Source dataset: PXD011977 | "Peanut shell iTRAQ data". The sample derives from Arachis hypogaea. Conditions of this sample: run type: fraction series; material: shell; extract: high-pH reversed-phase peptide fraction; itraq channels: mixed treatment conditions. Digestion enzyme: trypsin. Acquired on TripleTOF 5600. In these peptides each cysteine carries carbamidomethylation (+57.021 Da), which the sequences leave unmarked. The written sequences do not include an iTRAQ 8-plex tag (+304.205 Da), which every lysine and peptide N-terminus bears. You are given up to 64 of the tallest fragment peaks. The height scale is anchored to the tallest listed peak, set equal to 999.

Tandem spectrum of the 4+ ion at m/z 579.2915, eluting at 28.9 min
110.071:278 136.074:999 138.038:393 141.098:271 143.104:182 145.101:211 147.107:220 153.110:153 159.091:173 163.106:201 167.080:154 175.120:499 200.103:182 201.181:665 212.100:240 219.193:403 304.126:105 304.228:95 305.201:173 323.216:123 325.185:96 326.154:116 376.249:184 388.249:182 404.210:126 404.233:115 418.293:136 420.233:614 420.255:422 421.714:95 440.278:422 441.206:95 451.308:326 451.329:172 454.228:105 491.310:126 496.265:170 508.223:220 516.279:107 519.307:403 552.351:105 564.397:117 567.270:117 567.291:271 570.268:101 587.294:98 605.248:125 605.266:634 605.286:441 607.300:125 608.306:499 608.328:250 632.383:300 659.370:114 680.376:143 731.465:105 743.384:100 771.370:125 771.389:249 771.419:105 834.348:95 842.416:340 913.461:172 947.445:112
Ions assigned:
- 136.074: immonium Y
- 175.120: y1
- 508.223: y4
- 605.266: y5
- 608.328: b3
- 771.389: b4
- 834.348: y7
- 842.416: b5
- 913.461: b6
- 947.445: y8
Plausible peptides:
#1 TSDYAAAQLAALNDPSMDR (confidence 90%)
Formula: C90[13C]7H156N27[15N]O35S
Calculated monoisotopic mass: 2313.1214 Da
Share of listed intensity explained: 24%
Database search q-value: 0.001
Order not fixed by the main ion series: T1-D3, A7-A11, N13-D14, S16-D18